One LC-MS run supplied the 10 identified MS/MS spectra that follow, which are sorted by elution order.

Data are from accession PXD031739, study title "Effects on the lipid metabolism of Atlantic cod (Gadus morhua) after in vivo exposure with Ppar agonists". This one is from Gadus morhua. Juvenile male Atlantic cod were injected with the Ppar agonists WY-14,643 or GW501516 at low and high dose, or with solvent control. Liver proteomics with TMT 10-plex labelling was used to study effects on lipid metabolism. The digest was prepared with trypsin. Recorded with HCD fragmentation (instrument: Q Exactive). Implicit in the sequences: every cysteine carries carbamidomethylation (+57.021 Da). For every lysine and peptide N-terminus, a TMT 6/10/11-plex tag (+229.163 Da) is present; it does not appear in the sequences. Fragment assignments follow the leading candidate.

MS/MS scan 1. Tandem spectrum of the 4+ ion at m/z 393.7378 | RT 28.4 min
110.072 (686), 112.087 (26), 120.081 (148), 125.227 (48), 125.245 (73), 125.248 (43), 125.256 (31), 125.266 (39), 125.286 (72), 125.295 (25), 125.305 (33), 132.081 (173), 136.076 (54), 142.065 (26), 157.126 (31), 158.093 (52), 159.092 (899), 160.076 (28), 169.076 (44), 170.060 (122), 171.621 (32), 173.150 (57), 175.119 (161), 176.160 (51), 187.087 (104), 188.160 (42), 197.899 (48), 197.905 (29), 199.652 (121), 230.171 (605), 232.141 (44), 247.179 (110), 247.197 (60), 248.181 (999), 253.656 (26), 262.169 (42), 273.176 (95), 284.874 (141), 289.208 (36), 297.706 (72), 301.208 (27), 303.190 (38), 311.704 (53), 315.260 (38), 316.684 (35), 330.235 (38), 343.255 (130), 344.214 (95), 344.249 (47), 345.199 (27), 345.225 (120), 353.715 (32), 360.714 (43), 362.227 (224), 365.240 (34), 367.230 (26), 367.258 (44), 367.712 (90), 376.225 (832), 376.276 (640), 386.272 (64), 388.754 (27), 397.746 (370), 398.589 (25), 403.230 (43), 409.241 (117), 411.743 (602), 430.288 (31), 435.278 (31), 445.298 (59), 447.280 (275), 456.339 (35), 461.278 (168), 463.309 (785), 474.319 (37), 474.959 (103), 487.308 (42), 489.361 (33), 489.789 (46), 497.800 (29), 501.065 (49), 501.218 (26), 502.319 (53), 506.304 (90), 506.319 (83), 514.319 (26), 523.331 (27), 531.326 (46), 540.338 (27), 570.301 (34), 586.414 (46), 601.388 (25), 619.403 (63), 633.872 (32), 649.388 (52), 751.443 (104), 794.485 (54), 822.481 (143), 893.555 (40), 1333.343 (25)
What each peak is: [(159.092, "imm(W)"), (376.225, "b(4)(2+)"), (463.309, "y(2)"), (110.072, "imm(H)"), (376.276, "y(1)"), (230.171, "cleaved tag"), (411.743, "b(5)(2+)"), (461.278, "b(6)(2+)"), (822.481, "b(5)"), (751.443, "b(4)"), (367.712, "b(4)-NH3(2+)"), (506.304, "b(2)-NH3"), (386.272, "b(1)"), (445.298, "y(2)-H2O"), (794.485, "a(5)"), (311.704, "b(3)(2+)"), (649.388, "y(3)"), (403.230, "b(5)-NH3(2+)"), (262.169, "b(2)(2+)"), (303.190, "b(3)-NH3(2+)"), (316.684, "y(3)-NH3(2+)"), (523.331, "b(2)"), (112.087, "imm(R-NH3)"), (253.656, "b(2)-NH3(2+)")]
First choice: RHVEAVWSK picked at isotope +2 [near certain]

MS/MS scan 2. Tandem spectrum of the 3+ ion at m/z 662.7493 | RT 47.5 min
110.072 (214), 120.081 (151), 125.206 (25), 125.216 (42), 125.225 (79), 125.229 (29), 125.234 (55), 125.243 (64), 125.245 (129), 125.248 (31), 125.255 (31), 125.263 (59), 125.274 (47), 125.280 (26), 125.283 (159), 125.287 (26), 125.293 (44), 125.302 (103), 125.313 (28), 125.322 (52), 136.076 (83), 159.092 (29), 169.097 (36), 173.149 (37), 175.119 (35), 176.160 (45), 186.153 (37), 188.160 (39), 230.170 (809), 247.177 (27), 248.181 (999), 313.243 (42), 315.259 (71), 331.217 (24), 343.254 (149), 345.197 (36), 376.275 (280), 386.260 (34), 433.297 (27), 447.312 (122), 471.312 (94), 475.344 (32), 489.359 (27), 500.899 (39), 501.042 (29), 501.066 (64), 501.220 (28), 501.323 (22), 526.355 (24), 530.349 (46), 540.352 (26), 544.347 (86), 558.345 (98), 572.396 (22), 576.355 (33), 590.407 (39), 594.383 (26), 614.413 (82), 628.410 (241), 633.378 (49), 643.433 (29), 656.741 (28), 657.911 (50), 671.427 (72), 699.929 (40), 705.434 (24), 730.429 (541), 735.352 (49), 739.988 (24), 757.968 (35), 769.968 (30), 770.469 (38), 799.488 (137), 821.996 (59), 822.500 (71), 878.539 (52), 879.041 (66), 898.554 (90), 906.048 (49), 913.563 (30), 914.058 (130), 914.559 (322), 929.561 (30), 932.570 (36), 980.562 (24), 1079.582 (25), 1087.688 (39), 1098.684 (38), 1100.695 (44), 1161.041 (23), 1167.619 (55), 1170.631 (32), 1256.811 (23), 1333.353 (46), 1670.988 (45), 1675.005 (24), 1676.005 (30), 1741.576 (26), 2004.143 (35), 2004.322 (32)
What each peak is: [(230.170, "cleaved tag"), (730.429, "y(5)"), (376.275, "y(1)"), (628.410, "b(7)(2+)"), (343.254, "b(1)"), (799.488, "b(5)"), (447.312, "y(2)"), (558.345, "b(3)"), (471.312, "b(2)"), (898.554, "b(6)"), (544.347, "y(6)(2+)"), (671.427, "b(4)"), (822.500, "y(11)(2+) iso1"), (315.259, "a(1)"), (821.996, "y(11)(2+)"), (657.911, "y(8)(2+)"), (633.378, "y(4)"), (530.349, "a(3)"), (1087.688, "y(6)"), (770.469, "b(10)(2+) iso1"), (757.968, "y(10)(2+)"), (576.355, "y(3)"), (769.968, "b(10)(2+)"), (643.433, "a(4)"), (656.741, "prec-NH3(3+)")]
First choice: LQSLQVKPGEAK picked at isotope +1 [near certain]

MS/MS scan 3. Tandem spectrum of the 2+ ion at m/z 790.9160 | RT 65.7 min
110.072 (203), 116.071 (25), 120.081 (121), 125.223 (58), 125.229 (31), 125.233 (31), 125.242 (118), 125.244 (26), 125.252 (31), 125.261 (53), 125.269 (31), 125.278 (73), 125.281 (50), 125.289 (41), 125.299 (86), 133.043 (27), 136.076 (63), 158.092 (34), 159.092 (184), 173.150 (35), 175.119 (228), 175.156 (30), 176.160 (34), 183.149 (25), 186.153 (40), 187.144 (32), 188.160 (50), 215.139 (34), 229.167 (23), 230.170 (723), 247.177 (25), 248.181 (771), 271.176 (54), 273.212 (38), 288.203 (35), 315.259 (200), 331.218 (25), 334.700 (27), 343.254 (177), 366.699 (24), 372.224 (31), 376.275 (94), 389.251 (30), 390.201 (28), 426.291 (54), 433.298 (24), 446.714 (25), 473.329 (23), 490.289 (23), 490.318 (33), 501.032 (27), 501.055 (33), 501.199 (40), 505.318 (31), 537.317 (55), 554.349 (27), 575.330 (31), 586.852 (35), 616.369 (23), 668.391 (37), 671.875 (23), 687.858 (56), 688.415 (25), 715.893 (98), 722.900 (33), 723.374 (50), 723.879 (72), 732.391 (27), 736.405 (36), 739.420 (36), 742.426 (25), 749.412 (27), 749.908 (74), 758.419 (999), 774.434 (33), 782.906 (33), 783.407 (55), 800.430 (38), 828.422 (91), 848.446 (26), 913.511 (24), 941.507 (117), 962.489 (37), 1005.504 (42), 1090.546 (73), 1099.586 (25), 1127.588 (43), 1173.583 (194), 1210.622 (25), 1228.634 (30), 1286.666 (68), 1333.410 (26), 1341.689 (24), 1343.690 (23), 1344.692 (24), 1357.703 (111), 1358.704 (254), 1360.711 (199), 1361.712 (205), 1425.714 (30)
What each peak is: [(758.419, "prec-CH4SO(2+)"), (230.170, "cleaved tag"), (175.119, "y(1)"), (315.259, "a(1)"), (1173.583, "b(7)-H2O"), (159.092, "imm(W)"), (343.254, "b(1)"), (941.507, "b(6)-CH4SO"), (828.422, "b(5)-CH4SO"), (1090.546, "y(8)"), (271.176, "y(2)-NH3"), (426.291, "b(2)-CH4SO"), (1127.588, "b(7)-CH4SO"), (1005.504, "b(6)"), (962.489, "y(7)"), (668.391, "b(4)-CH4SO"), (288.203, "y(2)"), (158.092, "y(1)-NH3"), (372.224, "y(3)-NH3"), (575.330, "y(4)"), (1228.634, "b(8)-CH4SO"), (389.251, "y(3)"), (554.349, "b(3)-CH4SO"), (732.391, "b(4)"), (133.043, "imm(C(cam))"), (848.446, "y(6)"), (688.415, "y(5)"), (490.289, "b(2)")]
First choice: LM[+15.9949]QNCLWTLR picked at isotope +1 [near certain]

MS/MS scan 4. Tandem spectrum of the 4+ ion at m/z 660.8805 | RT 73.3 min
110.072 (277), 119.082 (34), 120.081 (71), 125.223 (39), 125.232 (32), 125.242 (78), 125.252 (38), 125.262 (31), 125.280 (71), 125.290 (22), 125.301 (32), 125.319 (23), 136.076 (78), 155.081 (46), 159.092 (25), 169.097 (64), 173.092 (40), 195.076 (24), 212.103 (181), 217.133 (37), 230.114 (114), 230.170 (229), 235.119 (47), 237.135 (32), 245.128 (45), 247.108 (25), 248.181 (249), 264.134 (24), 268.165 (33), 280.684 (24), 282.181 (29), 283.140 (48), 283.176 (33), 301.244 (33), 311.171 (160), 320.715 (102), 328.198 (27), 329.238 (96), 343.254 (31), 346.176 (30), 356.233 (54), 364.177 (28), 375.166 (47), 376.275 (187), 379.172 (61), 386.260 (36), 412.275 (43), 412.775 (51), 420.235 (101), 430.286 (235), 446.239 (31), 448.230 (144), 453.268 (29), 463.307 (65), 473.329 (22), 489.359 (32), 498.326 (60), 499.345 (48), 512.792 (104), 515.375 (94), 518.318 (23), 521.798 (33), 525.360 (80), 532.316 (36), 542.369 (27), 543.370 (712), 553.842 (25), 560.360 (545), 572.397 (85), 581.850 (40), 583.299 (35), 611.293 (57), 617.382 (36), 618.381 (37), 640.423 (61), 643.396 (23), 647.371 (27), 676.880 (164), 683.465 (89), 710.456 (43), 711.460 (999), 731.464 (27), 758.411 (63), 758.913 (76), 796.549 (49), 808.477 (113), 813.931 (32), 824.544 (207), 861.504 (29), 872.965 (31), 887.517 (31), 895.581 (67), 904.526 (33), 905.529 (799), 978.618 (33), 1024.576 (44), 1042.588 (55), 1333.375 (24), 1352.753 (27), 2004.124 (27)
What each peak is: [(711.460, "b(5)"), (905.529, "y(6)"), (543.370, "b(3)"), (560.360, "y(3)"), (110.072, "imm(H)"), (430.286, "b(2)"), (230.170, "cleaved tag"), (824.544, "b(6)"), (376.275, "y(1)"), (212.103, "int. PN"), (676.880, "y(10)(2+)"), (311.171, "int. PNV"), (448.230, "int. PNVH"), (230.114, "int. TQ"), (808.477, "y(5)"), (512.792, "y(7)-H2O(2+)"), (329.238, "b(1)"), (515.375, "a(3)"), (683.465, "a(5)"), (525.360, "b(3)-H2O"), (136.076, "imm(Y)"), (758.913, "y(11)(2+) iso1"), (120.081, "imm(F)"), (895.581, "b(7)"), (463.307, "y(2)"), (169.097, "int. PA"), (758.411, "y(11)(2+)"), (640.423, "b(4)"), (1042.588, "y(7)"), (796.549, "a(6)"), (235.119, "int. HP"), (375.166, "int. YPN"), (155.081, "int. AT-H2O"), (245.128, "int. PF"), (1024.576, "y(7)-H2O"), (412.275, "b(2)-H2O"), (173.092, "int. AT"), (217.133, "int. PF-CO"), (301.244, "a(1)"), (521.798, "y(7)(2+)"), (978.618, "b(8)-H2O"), (813.931, "y(12)-NH3(2+)"), (237.135, "int. VH"), (872.965, "y(13)(2+)"), (887.517, "y(6)-H2O"), (346.176, "int. PFT"), (282.181, "int. IPA"), (453.268, "y(6)(2+)"), (1352.753, "y(10)"), (280.684, "y(3)(2+)"), (643.396, "y(4)-H2O")]
First choice: VTIPALATQYPNVHPFTPSK picked at isotope +1 [near certain]

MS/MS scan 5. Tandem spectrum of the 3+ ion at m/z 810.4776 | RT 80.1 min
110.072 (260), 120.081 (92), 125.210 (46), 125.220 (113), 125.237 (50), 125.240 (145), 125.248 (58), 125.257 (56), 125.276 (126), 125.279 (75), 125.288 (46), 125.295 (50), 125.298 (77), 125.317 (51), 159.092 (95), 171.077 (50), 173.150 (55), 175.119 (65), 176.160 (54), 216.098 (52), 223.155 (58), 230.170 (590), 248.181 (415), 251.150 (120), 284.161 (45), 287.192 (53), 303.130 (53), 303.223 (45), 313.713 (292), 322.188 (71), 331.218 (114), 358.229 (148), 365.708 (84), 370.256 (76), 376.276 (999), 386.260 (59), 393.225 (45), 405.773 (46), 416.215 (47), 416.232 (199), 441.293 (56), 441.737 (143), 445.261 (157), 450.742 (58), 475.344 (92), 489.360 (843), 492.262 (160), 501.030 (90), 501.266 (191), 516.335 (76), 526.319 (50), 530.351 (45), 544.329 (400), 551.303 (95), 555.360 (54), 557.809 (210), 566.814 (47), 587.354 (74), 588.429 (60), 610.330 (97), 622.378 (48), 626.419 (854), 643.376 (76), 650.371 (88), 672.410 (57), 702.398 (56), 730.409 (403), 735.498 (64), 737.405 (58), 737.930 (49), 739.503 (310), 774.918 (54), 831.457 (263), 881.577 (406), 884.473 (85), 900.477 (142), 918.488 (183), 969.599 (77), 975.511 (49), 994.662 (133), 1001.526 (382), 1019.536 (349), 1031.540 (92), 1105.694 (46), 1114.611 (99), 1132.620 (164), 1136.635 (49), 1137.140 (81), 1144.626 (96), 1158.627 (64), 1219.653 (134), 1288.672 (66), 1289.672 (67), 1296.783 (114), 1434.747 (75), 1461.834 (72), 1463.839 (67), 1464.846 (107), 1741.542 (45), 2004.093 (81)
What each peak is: [(376.276, "y(1)"), (626.419, "y(3)"), (489.360, "y(2)"), (230.170, "cleaved tag"), (881.577, "y(6)"), (730.409, "b(4)"), (544.329, "b(3)"), (1001.526, "b(7)-H2O"), (1019.536, "b(7)"), (739.503, "y(4)"), (313.713, "y(3)(2+)"), (831.457, "b(5)"), (110.072, "imm(H)"), (918.488, "b(6)"), (1132.620, "b(8)"), (445.261, "b(2)"), (358.229, "b(1)"), (900.477, "b(6)-H2O"), (1219.653, "b(9)"), (994.662, "y(7)"), (251.150, "int. LH"), (1296.783, "y(10)"), (1114.611, "b(8)-H2O"), (159.092, "imm(W)"), (516.335, "a(3)"), (370.256, "y(4)(2+)"), (1434.747, "b(11)"), (322.188, "int. ALH"), (1289.672, "b(10)-H2O iso1"), (1288.672, "b(10)-H2O"), (223.155, "int. LH-CO"), (441.293, "y(6)(2+)"), (303.130, "int. SSQ"), (216.098, "int. SQ"), (526.319, "b(3)-H2O"), (416.215, "int. ISSQ"), (1105.694, "y(8)-NH3"), (405.773, "y(5)(2+)"), (393.225, "int. AALH")]
First choice: QSVWTSTISSQLAALHLK picked at isotope +1 [very likely]

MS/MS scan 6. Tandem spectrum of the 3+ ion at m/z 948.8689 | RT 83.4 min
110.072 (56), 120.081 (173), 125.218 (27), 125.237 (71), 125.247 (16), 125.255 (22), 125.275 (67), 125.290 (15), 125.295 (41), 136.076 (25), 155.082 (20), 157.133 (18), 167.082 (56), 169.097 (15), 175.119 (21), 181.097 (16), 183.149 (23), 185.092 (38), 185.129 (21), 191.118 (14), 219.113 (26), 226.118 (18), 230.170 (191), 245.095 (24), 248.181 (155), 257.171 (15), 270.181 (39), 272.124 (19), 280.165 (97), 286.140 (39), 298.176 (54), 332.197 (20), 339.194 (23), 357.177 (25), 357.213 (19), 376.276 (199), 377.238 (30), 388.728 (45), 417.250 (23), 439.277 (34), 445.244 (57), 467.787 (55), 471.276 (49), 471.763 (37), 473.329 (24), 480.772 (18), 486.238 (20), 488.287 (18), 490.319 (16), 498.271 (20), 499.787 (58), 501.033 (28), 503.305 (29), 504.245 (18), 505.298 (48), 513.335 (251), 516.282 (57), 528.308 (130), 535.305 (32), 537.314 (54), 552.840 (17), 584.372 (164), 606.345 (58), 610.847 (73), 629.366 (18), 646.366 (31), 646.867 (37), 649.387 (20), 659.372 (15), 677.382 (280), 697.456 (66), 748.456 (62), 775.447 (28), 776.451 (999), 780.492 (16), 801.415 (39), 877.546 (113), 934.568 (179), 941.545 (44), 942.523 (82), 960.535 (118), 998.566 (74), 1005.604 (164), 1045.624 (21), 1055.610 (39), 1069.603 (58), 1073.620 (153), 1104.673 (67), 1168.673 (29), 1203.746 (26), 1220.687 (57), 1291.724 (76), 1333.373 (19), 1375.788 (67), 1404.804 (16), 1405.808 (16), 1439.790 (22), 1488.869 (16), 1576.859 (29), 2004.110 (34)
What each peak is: [(776.451, "b(5)"), (677.382, "b(4)"), (513.335, "y(2)"), (376.276, "y(1)"), (230.170, "cleaved tag"), (934.568, "y(7)-CH4SO"), (120.081, "imm(F)"), (584.372, "y(3)"), (1005.604, "y(8)-CH4SO"), (1073.620, "b(8)"), (960.535, "b(7)"), (877.546, "y(6)-CH4SO"), (280.165, "int. PSI-H2O"), (1291.724, "b(10)"), (998.566, "y(7)"), (1104.673, "y(9)-CH4SO"), (1375.788, "y(12)-CH4SO"), (697.456, "y(4)"), (748.456, "a(5)"), (499.787, "y(7)(2+)"), (606.345, "b(3)"), (1069.603, "y(8)"), (516.282, "int. PSIFA"), (1220.687, "b(9)"), (445.244, "int. PSIF"), (110.072, "imm(H)"), (167.082, "int. PS-H2O"), (467.787, "y(7)-CH4SO(2+)"), (298.176, "int. PSI"), (471.276, "y(6)(2+)"), (505.298, "b(2)"), (941.545, "y(6)"), (1055.610, "b(8)-H2O"), (286.140, "int. IGD"), (270.181, "int. VVA"), (185.092, "int. PS"), (439.277, "y(6)-CH4SO(2+)"), (535.305, "y(8)(2+)"), (377.238, "b(1)"), (1168.673, "y(9)"), (503.305, "y(8)-CH4SO(2+)"), (1576.859, "b(13)"), (1203.746, "y(10)-CH4SO"), (219.113, "int. FA"), (357.177, "int. AIGD"), (245.095, "int. PM[+15.9949]"), (1439.790, "y(12)"), (185.129, "int. AI"), (1045.624, "a(8)"), (332.197, "int. IFA"), (649.387, "a(4)"), (155.082, "int. GP"), (272.124, "int. GDV"), (226.118, "int. AGP"), (629.366, "int. PSIFAI"), (157.133, "int. AI-CO"), (1488.869, "y(13)-CH4SO"), (780.492, "y(5)-CH4SO"), (1405.808, "b(11) iso1"), (1404.804, "b(11)"), (257.171, "y(2)(2+)"), (659.372, "b(4)-H2O"), (191.118, "int. FA-CO")]
First choice: FQTAVPSIFAIGDVVAGPM[+15.9949]LAHK picked at isotope +1 [very likely]

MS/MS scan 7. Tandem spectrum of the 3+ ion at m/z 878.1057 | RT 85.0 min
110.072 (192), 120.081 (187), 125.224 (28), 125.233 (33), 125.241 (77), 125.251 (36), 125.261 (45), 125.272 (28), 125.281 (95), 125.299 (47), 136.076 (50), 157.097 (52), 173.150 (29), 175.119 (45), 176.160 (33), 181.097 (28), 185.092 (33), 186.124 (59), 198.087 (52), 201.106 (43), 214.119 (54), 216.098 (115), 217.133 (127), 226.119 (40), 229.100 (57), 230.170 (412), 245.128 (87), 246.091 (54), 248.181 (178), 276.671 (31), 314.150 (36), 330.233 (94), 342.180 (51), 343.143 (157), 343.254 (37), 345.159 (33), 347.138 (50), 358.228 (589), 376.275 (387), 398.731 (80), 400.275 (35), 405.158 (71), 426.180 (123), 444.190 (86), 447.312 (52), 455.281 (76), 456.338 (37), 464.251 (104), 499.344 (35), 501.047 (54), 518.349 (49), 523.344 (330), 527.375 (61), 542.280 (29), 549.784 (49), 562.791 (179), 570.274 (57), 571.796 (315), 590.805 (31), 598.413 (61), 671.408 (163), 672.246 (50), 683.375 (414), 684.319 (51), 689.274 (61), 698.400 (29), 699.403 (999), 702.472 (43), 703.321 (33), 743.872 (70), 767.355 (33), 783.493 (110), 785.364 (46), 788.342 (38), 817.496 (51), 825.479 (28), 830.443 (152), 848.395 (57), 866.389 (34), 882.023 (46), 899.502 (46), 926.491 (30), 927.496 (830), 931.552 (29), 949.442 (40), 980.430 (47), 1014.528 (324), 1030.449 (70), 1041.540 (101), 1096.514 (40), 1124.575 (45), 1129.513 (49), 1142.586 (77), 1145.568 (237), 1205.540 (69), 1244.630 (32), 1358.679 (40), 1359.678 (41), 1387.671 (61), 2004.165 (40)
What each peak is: [(699.403, "b(4)"), (927.496, "b(6)"), (358.228, "b(1)"), (683.375, "y(3)"), (230.170, "cleaved tag"), (376.275, "y(1)"), (523.344, "y(2)"), (1014.528, "y(6)"), (1145.568, "y(7)"), (120.081, "imm(F)"), (671.408, "a(4)"), (343.143, "int. PMN"), (830.443, "y(4)"), (217.133, "int. PF-CO"), (216.098, "int. NT"), (464.251, "y(5)(2+)"), (1041.540, "b(7)"), (330.233, "a(1)"), (245.128, "int. PF"), (444.190, "int. PMNT"), (1142.586, "b(8)"), (455.281, "b(2)"), (405.158, "int. PFC"), (1387.671, "b(10)"), (689.274, "int. PMNTMN"), (186.124, "int. NV-CO"), (229.100, "int. PM"), (570.274, "int. PPFPM"), (214.119, "int. NV"), (246.091, "int. MN"), (157.097, "int. SP-CO"), (198.087, "int. NT-H2O"), (684.319, "int. PPFPMN"), (342.180, "int. PPF"), (347.138, "int. MNT"), (899.502, "a(6)"), (1124.575, "b(8)-H2O"), (201.106, "int. PM-CO"), (1359.678, "a(10)"), (1358.679, "y(9)"), (185.092, "int. SP"), (345.159, "int. MNV"), (1244.630, "y(8)")]
First choice: QPPFPMNTMNVMSPFCFK picked at isotope +1 [near certain]

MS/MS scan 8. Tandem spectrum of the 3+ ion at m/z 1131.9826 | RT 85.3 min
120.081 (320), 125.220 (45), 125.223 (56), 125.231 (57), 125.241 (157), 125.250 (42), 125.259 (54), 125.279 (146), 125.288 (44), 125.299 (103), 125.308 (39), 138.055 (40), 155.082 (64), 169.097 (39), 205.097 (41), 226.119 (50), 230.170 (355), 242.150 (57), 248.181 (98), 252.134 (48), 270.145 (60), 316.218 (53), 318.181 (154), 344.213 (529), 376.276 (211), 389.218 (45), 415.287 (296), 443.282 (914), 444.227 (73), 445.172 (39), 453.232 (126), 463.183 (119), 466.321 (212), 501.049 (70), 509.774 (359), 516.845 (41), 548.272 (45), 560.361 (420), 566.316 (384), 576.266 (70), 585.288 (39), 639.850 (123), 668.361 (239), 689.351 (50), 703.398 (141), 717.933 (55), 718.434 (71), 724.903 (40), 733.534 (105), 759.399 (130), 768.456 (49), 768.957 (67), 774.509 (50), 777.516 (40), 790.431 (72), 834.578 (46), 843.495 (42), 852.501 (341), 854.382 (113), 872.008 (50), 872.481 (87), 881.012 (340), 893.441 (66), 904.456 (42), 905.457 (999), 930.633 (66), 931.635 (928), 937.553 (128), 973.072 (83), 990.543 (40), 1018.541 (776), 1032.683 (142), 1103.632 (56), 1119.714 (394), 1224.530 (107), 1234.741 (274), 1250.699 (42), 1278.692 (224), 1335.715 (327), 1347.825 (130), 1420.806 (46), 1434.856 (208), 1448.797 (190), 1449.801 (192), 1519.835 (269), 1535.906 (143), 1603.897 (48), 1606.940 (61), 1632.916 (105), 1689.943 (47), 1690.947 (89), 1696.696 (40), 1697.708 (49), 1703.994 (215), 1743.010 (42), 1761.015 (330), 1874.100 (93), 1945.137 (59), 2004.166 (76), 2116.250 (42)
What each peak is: [(905.457, "b(6)"), (931.635, "y(4)"), (443.282, "b(2)"), (1018.541, "b(7)"), (344.213, "b(1)"), (560.361, "y(6)(2+)"), (1119.714, "y(6)"), (230.170, "cleaved tag"), (852.501, "y(12)(2+)"), (881.012, "y(13)(2+)"), (1761.015, "y(13)"), (1335.715, "b(10)"), (120.081, "imm(F)"), (415.287, "a(2)"), (1234.741, "y(7)"), (1519.835, "b(12)"), (1278.692, "b(9)"), (1703.994, "y(12)"), (466.321, "y(4)(2+)"), (376.276, "y(1)"), (1434.856, "y(9)"), (1449.801, "b(11) iso1"), (1448.797, "b(11)"), (318.181, "int. LFG"), (1535.906, "y(10)"), (1032.683, "y(5)"), (703.398, "b(4)"), (1347.825, "y(8)"), (937.553, "y(14)(2+)"), (463.183, "int. PYSD"), (733.534, "y(2)"), (1632.916, "b(13)"), (1874.100, "y(14)"), (1690.947, "b(14) iso1"), (973.072, "y(15)(2+)"), (790.431, "b(5)"), (718.434, "y(9)(2+) iso1"), (576.266, "int. PYSDL"), (768.957, "y(10)(2+) iso1"), (155.082, "int. GP"), (1606.940, "y(11)"), (270.145, "int. PAT"), (1945.137, "y(15)"), (242.150, "int. GLA"), (717.933, "y(9)(2+)"), (316.218, "a(1)"), (872.008, "y(13)-H2O(2+)"), (226.119, "int. GPA"), (689.351, "int. PYSDLL"), (768.456, "y(10)(2+)"), (252.134, "int. PAT-H2O"), (1689.943, "b(14)"), (834.578, "y(3)"), (1420.806, "a(11)"), (389.218, "int. FGLA"), (1250.699, "a(9)"), (843.495, "y(12)-H2O(2+)"), (1743.010, "y(13)-H2O"), (516.845, "y(5)(2+)"), (205.097, "int. FG"), (990.543, "a(7)"), (169.097, "int. PA"), (585.288, "int. PATSLD")]
First choice: NVPYSDLLFGLALGPATSLDSTPTKK picked at isotope +1 [near certain]

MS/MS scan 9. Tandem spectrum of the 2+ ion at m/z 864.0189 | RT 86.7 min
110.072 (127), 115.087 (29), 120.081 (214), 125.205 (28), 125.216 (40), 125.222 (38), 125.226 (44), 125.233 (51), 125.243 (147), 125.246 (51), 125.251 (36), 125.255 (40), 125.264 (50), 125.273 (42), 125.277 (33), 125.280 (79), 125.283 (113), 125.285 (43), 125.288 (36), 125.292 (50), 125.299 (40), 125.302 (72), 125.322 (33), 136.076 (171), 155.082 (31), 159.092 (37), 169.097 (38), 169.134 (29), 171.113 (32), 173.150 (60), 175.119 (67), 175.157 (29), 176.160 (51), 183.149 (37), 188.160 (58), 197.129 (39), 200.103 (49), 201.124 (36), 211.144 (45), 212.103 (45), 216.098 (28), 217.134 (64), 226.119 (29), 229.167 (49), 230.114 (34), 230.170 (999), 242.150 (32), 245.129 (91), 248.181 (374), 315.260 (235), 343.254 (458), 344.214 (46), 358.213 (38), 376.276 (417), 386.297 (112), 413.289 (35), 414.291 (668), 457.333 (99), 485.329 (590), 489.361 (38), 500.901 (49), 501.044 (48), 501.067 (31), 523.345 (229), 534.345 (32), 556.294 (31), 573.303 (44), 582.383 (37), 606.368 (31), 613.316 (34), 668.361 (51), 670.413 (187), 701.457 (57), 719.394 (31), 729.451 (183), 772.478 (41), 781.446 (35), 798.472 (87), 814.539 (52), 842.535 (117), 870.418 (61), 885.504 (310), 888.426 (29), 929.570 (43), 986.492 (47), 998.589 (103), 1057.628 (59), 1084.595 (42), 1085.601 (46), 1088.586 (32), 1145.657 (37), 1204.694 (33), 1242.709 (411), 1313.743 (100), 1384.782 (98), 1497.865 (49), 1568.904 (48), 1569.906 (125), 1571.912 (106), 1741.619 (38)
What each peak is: [(230.170, "cleaved tag"), (414.291, "b(2)"), (485.329, "b(3)"), (343.254, "b(1)"), (376.276, "y(1)"), (1242.709, "y(8)"), (885.504, "y(5)"), (315.260, "a(1)"), (523.345, "y(2)"), (120.081, "imm(F)"), (670.413, "y(3)"), (729.451, "b(5)"), (842.535, "b(6)"), (386.297, "a(2)"), (998.589, "y(6)"), (1313.743, "y(9)"), (457.333, "a(3)"), (1384.782, "y(10)"), (245.129, "int. PF"), (798.472, "y(4)"), (217.134, "int. PF-CO"), (1057.628, "b(8)"), (701.457, "a(5)"), (814.539, "a(6)"), (573.303, "int. PFISQ"), (929.570, "b(7)"), (169.097, "int. AP"), (358.213, "int. PFI"), (582.383, "b(4)"), (1145.657, "y(7)"), (201.124, "int. IS"), (781.446, "y(4)-NH3"), (1204.694, "b(9)"), (216.098, "int. SQ")]
First choice: LAAPFISQFFK [near certain]

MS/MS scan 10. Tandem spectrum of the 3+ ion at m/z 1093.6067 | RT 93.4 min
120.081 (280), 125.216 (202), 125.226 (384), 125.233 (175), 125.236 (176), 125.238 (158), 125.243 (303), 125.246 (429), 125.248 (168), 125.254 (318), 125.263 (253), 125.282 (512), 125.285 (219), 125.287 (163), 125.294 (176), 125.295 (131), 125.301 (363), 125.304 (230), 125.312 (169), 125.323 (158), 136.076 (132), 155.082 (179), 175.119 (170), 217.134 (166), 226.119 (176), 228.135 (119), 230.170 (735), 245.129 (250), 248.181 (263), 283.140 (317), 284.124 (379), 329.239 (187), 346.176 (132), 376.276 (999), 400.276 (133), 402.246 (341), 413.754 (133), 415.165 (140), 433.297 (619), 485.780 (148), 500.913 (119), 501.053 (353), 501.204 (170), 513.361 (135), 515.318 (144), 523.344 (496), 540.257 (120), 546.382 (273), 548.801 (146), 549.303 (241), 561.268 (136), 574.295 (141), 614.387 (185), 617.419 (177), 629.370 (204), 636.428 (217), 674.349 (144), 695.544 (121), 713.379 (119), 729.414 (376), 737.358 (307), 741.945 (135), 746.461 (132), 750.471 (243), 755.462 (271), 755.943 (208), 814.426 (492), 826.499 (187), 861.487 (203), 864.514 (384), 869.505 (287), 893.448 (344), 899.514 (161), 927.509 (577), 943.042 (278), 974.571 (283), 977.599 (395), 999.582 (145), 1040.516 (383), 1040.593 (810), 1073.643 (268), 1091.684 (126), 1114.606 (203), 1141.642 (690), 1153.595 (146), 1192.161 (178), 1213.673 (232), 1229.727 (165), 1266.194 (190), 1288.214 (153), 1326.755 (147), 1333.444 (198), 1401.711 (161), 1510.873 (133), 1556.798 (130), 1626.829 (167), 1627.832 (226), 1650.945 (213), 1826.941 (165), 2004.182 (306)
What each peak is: [(376.276, "y(1)"), (1040.593, "b(8)"), (230.170, "cleaved tag"), (1141.642, "b(9)"), (927.509, "b(7)"), (523.344, "y(2)"), (814.426, "b(6)"), (977.599, "y(6)"), (864.514, "y(5)"), (284.124, "int. PGE"), (120.081, "imm(F)"), (750.471, "y(4)"), (1627.832, "b(14) iso1"), (636.428, "y(3)"), (1650.945, "y(12)"), (861.487, "y(13)(2+)"), (1626.829, "b(14)"), (899.514, "a(7)"), (674.349, "int. PFTSQL"), (415.165, "int. PGEM"), (561.268, "int. PFTSQ"), (346.176, "int. PFT"), (713.379, "b(5)")]
First choice: GPNNTTLITPGEMAPFTSQLLNNLFK picked at isotope +2 [very likely]